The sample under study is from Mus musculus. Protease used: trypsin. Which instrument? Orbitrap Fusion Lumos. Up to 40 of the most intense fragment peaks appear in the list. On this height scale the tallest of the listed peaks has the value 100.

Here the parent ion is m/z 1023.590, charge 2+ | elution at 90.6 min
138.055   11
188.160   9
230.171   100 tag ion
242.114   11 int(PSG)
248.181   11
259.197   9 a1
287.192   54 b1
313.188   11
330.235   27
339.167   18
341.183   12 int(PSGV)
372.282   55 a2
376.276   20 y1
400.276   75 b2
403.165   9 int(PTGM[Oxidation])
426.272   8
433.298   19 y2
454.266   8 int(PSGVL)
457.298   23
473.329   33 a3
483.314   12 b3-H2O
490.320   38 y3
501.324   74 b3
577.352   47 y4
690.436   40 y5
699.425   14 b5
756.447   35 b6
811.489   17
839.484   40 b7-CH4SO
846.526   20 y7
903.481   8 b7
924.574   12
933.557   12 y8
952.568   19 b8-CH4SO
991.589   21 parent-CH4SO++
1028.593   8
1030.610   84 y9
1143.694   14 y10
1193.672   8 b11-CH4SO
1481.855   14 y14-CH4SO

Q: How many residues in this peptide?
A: 17 residues in total.

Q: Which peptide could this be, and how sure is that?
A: {"[TMT6plex]-GLTPTGM[Oxidation]LPSGVLSGGK[TMT6plex]": "firm, 99%"}

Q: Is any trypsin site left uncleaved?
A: Count: 0.

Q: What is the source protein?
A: Protein phosphatase 3 catalytic subunit alpha (Ppp3ca, P63328), residues 425 to 441.